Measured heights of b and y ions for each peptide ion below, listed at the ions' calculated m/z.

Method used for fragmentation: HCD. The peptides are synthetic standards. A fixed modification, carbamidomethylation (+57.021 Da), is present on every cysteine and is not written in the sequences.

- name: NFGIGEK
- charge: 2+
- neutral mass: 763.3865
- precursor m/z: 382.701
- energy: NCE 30
{147.113, 42} <y1+>
{262.119, 13} <b2+>
{276.155, 11} <y2+>
{319.140, 4} <b3+>
{325.679, 4} <y6++>
{333.177, 96} <y3+>
{446.261, 27} <y4+>
{503.282, 100} <y5+>
{650.351, 23} <y6+>
//

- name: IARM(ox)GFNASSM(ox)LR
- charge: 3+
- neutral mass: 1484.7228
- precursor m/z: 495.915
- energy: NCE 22
{175.119, 2} <y1+>
{185.128, 6} <b2+>
{261.639, 6} <y4++>
{288.203, 4} <y2+>
{305.155, 14} <y5++>
{340.673, 8} <y6++>
{346.681, 6} <b6++>
{397.695, 10} <y7++>
{403.703, 49} <b7++>
{435.238, 8} <y3+>
{439.221, 53} <b8++>
{482.737, 14} <b9++>
{522.270, 59} <y4+>
{609.302, 100} <y5+>
{651.308, 22} <y11++>
{680.340, 41} <y6+>
{686.827, 31} <y12++>
{692.355, 18} <b6+>
{794.383, 20} <y7+>
{806.398, 8} <b7+>
{877.435, 6} <b8+>
//

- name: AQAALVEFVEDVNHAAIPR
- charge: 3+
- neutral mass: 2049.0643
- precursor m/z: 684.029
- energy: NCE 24
{200.103, 45} <b2+>
{271.140, 25} <b3+>
{272.172, 12} <y2+>
{342.177, 14} <b4+>
{385.256, 4} <y3+>
{455.261, 10} <b5+>
{456.293, 3} <y4+>
{496.767, 3} <y9++>
{527.330, 5} <y5+>
{554.330, 5} <b6+>
{561.289, 5} <y10++>
{610.823, 9} <y11++>
{664.389, 2} <y6+>
{683.372, 1} <b7+>
{684.357, 29} <y12++>
{748.878, 48} <y13++>
{778.432, 5} <y7+>
{798.412, 61} <y14++>
{854.954, 45} <y15++>
{877.500, 2} <y8+>
{890.473, 46} <y16++>
{925.992, 100} <y17++>
{992.527, 3} <y9+>
{1121.570, 7} <y10+>
{1220.638, 3} <y11+>
{1367.707, 2} <y12+>
{1496.749, 1} <y13+>
//

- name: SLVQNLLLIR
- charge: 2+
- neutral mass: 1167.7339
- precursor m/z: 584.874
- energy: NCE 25
{175.119, 30} <y1+>
{201.123, 89} <b2+>
{288.203, 24} <y2+>
{300.192, 33} <b3+>
{401.287, 40} <y3+>
{428.250, 8} <b4+>
{435.282, 19} <y7++>
{484.816, 64} <y8++>
{514.371, 47} <y4+>
{541.358, 3} <y9++>
{542.293, 5} <b5+>
{627.455, 22} <y5+>
{655.377, 9} <b6+>
{741.498, 75} <y6+>
{768.461, 5} <b7+>
{869.557, 100} <y7+>
{881.545, 5} <b8+>
{968.625, 50} <y8+>
{994.630, 3} <b9+>
//

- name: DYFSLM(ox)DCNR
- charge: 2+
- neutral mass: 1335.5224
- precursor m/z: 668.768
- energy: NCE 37
{175.119, 31} <y1+>
{279.098, 100} <b2+>
{289.162, 12} <y2+>
{356.131, 3} <y5++>
{412.673, 7} <y6++>
{426.166, 10} <b3+>
{449.193, 88} <y3+>
{513.198, 3} <b4+>
{564.219, 64} <y4+>
{711.255, 61} <y5+>
{824.339, 25} <y6+>
{911.371, 54} <y7+>
{1058.439, 15} <y8+>
//

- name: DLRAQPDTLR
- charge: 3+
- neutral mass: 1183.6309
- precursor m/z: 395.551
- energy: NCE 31
{175.119, 84} <y1+>
{229.118, 4} <b2+>
{288.203, 100} <y2+>
{301.169, 29} <y5++>
{385.219, 17} <b3+>
{389.251, 55} <y3+>
{456.257, 21} <b4+>
{478.767, 15} <y8++>
{504.278, 42} <y4+>
{505.767, 3} <b9++>
{535.309, 12} <y9++>
{584.315, 34} <b5+>
{601.330, 61} <y5+>
{800.426, 6} <y7+>
//

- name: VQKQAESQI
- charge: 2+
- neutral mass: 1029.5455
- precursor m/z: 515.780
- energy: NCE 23
{132.102, 14} <y1+>
{228.134, 67} <b2+>
{260.160, 13} <y2+>
{342.687, 3} <b6++>
{347.193, 29} <y3+>
{356.229, 5} <b3+>
{386.203, 7} <b7++>
{450.233, 73} <b8++>
{466.246, 20} <y8++>
{476.235, 9} <y4+>
{484.288, 11} <b4+>
{547.272, 6} <y5+>
{555.325, 16} <b5+>
{675.331, 12} <y6+>
{684.367, 41} <b6+>
{771.400, 17} <b7+>
{803.426, 100} <y7+>
{899.458, 24} <b8+>
{931.484, 13} <y8+>
//

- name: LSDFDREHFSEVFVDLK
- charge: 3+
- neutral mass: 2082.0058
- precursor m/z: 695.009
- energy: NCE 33
{147.113, 78} <y1+>
{201.123, 39} <b2+>
{260.197, 100} <y2+>
{316.150, 19} <b3+>
{375.224, 20} <y3+>
{463.219, 20} <b4+>
{474.292, 9} <y4+>
{500.728, 29} <b8++>
{574.262, 32} <b9++>
{610.819, 8} <y10++>
{617.778, 14} <b10++>
{621.361, 19} <y5+>
{682.299, 54} <b11++>
{720.429, 16} <y6+>
{731.833, 52} <b12++>
{753.391, 21} <y12++>
{805.368, 19} <b13++>
{810.904, 6} <y13++>
{863.389, 19} <b7+>
{912.415, 29} <b15++>
{936.504, 25} <y8+>
{941.952, 25} <y15++>
{985.468, 35} <y16++>
{1000.448, 34} <b8+>
{1083.572, 16} <y9+>
{1147.517, 11} <b9+>
//

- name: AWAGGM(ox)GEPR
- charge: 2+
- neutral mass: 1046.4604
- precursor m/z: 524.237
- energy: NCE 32
{175.119, 2} <y1+>
{258.124, 74} <b2+>
{272.172, 30} <y2+>
{303.139, 2} <y5++>
{329.161, 5} <b3+>
{331.650, 2} <y6++>
{360.161, 3} <y7++>
{386.182, 2} <b4+>
{395.679, 7} <y8++>
{458.236, 12} <y4+>
{488.719, 4} <y9++>
{605.271, 4} <y5+>
{662.293, 10} <y6+>
{719.314, 54} <y7+>
{790.351, 100} <y8+>
//

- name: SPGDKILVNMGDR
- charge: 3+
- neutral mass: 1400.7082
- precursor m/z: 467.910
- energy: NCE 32
{175.119, 33} <y1+>
{185.092, 14} <b2+>
{239.608, 2} <y4++>
{242.114, 2} <b3+>
{290.146, 3} <y2+>
{347.167, 54} <y3+>
{356.205, 2} <b7++>
{357.140, 6} <b4+>
{478.208, 51} <y4+>
{485.235, 10} <b5+>
{523.295, 4} <y9++>
{580.808, 2} <y10++>
{592.251, 100} <y5+>
{598.320, 21} <b6+>
{609.319, 11} <y11++>
{657.845, 5} <y12++>
{691.319, 38} <y6+>
{711.404, 26} <b7+>
{804.403, 35} <y7+>
{810.472, 6} <b8+>
{917.487, 13} <y8+>
{924.515, 3} <b9+>
//

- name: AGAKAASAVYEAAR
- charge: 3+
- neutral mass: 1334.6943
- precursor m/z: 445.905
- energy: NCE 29
{175.119, 14} <y1+>
{246.156, 8} <y2+>
{305.153, 23} <y5++>
{314.674, 3} <b8++>
{317.193, 57} <y3+>
{328.198, 3} <b4+>
{354.687, 1} <y6++>
{364.208, 1} <b9++>
{399.235, 5} <b5+>
{445.740, 1} <b10++>
{446.236, 100} <y4+>
{470.272, 8} <b6+>
{557.304, 11} <b7+>
{609.299, 85} <y5+>
{628.341, 52} <b8+>
{708.367, 6} <y6+>
{727.410, 20} <b9+>
{890.473, 1} <b10+>
//

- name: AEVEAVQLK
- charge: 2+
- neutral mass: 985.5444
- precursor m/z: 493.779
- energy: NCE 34
{147.113, 30} <y1+>
{201.087, 100} <b2+>
{244.166, 22} <y4++>
{260.197, 19} <y2+>
{300.155, 24} <b3+>
{388.255, 20} <y3+>
{458.261, 5} <y8++>
{487.324, 18} <y4+>
{558.361, 41} <y5+>
{687.404, 60} <y6+>
{786.472, 50} <y7+>
//